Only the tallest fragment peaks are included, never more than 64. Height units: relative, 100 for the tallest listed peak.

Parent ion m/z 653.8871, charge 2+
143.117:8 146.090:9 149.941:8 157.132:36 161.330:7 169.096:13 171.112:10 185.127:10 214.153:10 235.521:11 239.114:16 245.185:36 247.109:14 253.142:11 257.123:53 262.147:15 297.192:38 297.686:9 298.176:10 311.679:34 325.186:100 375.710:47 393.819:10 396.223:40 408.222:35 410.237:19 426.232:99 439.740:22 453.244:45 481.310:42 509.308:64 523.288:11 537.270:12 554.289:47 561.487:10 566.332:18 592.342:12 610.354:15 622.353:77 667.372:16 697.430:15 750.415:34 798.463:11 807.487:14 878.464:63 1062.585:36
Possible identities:
1) ALPAGVTPVQQLL	45%
2) ALPAGVTPVQQIL	45%
I/L variants: identical fragment masses.
Observed mass: 1305.760 Da
Annotation for the first candidate: 157.132 = a2 | 185.127 = b2 | 245.185 = y2 | 410.237 = b5 | 481.310 = a6 | 509.308 = b6 | 592.342 = b7-H2O | 610.354 = b7 | 697.430 = y6 | 798.463 = y7 | 1062.585 = b11

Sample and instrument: Sample: Mus musculus. Sample conditions: strain: HEK293T (expression host); material: purified recombinant ADAMTSL2-Myc-6xHis protein. Proteins were subjected to digestion with chymotrypsin. Setup: Q Exactive, HCD.